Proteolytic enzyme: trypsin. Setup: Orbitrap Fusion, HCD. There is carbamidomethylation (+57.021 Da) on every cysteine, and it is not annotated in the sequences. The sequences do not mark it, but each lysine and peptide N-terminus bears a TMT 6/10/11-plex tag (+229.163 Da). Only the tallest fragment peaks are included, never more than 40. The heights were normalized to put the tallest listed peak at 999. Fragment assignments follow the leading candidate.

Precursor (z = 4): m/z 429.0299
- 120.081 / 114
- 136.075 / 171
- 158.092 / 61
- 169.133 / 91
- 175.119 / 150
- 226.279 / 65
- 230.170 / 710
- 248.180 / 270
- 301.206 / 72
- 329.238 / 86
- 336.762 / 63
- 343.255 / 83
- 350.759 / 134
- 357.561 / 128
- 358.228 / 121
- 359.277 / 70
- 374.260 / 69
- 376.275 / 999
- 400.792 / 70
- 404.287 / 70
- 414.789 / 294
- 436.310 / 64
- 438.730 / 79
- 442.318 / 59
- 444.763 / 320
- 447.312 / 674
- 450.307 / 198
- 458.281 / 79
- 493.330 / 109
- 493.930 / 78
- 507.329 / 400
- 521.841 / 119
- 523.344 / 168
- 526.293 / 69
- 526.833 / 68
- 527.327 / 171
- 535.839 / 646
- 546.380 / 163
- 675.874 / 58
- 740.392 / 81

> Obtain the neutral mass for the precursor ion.
Multiplying (m/z − 1.00728) by 4 gives a neutral mass of 1712.090 Da.

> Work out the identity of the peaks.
[(230.170, "intact tag"), (350.759, "b2++"), (376.275, "y1"), (414.789, "b3++"), (447.312, "y2"), (450.307, "b4++"), (507.329, "b5++"), (526.833, "b6-H2O++"), (527.327, "b6-NH3++"), (535.839, "b6++"), (546.380, "y3")]

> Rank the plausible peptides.
KLQANGPVAK (confidence 0.99)

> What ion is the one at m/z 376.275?
You are looking at y1 at m/z 376.275, which corresponds to the last residue (K), charge 1+.